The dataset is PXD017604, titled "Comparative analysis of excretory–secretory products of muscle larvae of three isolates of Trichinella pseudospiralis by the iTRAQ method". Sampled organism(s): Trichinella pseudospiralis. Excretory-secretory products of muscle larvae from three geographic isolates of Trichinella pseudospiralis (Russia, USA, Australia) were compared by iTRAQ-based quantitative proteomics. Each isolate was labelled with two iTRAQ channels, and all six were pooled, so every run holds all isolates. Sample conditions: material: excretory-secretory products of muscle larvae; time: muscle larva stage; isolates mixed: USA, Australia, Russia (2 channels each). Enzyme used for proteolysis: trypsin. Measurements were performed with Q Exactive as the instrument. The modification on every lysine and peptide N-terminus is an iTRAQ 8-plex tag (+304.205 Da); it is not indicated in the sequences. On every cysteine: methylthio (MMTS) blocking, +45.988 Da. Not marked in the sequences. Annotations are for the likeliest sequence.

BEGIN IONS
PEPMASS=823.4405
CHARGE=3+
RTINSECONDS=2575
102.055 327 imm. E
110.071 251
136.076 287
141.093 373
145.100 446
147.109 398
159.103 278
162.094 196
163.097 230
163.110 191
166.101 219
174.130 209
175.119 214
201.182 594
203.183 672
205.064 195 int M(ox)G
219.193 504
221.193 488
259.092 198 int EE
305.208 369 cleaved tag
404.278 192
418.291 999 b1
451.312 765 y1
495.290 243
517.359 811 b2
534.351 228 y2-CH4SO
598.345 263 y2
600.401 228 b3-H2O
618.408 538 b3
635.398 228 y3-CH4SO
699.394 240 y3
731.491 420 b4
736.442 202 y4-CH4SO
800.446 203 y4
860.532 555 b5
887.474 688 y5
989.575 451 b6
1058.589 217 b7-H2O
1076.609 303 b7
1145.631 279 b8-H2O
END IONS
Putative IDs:
1) LVTLEESSTM(ox)GISTTM(ox)K	0.99
Modified residues: oxidation on M10 and oxidation on M16 | Precursor error: -0.6 ppm | Explained intensity: 59% | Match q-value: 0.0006 | Precursor neutral mass: 2467.300 Da